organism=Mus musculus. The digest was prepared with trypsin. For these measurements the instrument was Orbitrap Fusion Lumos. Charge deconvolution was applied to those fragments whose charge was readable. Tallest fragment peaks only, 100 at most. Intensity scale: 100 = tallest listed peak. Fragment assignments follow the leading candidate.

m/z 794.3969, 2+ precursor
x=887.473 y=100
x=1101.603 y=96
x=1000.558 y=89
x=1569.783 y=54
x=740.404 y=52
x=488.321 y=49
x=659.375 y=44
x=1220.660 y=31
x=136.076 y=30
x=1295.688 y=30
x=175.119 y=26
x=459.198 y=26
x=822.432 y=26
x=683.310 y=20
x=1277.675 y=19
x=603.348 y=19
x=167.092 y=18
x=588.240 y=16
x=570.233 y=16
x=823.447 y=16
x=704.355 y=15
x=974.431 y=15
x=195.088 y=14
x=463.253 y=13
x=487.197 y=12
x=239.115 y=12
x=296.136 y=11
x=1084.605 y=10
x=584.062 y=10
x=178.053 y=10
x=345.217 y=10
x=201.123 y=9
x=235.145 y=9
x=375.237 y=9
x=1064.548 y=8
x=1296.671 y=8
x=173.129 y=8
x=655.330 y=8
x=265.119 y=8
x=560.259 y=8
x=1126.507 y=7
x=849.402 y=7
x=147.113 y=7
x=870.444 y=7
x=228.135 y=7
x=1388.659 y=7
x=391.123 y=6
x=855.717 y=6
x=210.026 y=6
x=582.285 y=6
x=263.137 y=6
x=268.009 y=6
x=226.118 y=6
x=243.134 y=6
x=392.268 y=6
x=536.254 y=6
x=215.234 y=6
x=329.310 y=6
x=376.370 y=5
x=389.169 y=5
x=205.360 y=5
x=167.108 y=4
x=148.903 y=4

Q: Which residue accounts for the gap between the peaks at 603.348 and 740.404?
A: The two peaks differ by 137.056; this matches histidine (H), residue mass 137.059.

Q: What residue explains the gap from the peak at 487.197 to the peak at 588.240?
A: The two peaks differ by 101.043; this matches threonine (T), residue mass 101.048.

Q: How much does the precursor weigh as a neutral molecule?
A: 1586.779 Da [(m/z − 1.00728) × 2].

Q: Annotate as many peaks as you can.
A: y1 +R at 175.119 | y3 +SL at 375.237 | y4 +I at 488.321 | y5 +D at 603.348 | y6 +H at 740.404 | y7 +F at 887.473 | y8 +I at 1000.558 | y9 +T at 1101.603 | y11 +GH at 1295.688 | b4 at 487.197 | b5 +T at 588.240 | y7-NH3 at 870.444 | y10-H2O at 1220.660 | y11-H2O at 1277.675 | y12-NH3^2 at 704.355 | b5-H2O at 570.233 | b6-H2O at 683.310 | a2 at 265.119 | a4 at 459.198 | internal-GH-CO at 167.092 | internal-IS-CO at 173.129 | internal-GH at 195.088 | internal-IS at 201.123 | internal-HT at 239.115 | internal-GHT at 296.136 | immonium Y at 136.076

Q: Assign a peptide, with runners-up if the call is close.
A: YEGHTIFHDISLR (firm, 99%)

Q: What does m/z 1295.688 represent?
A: m/z 1295.688 is labelled y11, which refers to the last 11 residues (GHTIFHDISLR), charge 1+.

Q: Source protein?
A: Small ribosomal subunit protein uS5m (Mrps5, Q99N87), residues 287 to 299.